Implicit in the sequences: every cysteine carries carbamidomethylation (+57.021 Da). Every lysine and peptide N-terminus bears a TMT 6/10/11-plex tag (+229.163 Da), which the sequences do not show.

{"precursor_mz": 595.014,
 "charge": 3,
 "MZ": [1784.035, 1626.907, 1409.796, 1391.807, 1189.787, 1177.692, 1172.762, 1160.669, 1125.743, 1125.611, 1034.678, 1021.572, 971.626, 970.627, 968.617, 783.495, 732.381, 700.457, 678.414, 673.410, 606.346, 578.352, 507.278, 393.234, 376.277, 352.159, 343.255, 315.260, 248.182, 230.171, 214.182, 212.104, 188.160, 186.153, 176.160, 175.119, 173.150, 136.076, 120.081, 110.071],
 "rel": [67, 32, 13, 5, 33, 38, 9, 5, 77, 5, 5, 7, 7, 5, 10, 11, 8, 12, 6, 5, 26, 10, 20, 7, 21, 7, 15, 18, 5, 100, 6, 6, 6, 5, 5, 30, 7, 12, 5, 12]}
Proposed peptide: YNVPNSAIYKR 90%
Modifications: only the fixed ones
Molecular formula: C76[13C]8H133N19[15N]2O21
Monoisotopic mass: 1782.0194 Da
Matched intensity: 37%
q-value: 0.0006
Source protein: Protein polybromo-1 (PBRM1, Q86U86)
Neutral mass: 1782.020 Da
Residues whose order the peaks leave open: P4-K10
Fragment matches:
| m/z | ion |
|---|---|
| 230.171 | whole tag |
| 1177.692 | y8 |
| 175.119 | y1 |
| 606.346 | b3 |
| 507.278 | b2 |
| 136.076 | imm Y |
| 578.352 | a3 |
| 393.234 | b1 |
| 678.414 | y3-NH3 |
| 1160.669 | y8-NH3 |

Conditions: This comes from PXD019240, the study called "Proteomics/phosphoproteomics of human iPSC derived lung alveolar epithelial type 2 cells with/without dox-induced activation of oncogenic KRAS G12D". Organism: Homo sapiens. Digestion of the proteins employed trypsin. The data come from Q Exactive HF-X. Multiply charged fragments may be listed at their singly charged m/z, since the data were charge-deconvoluted.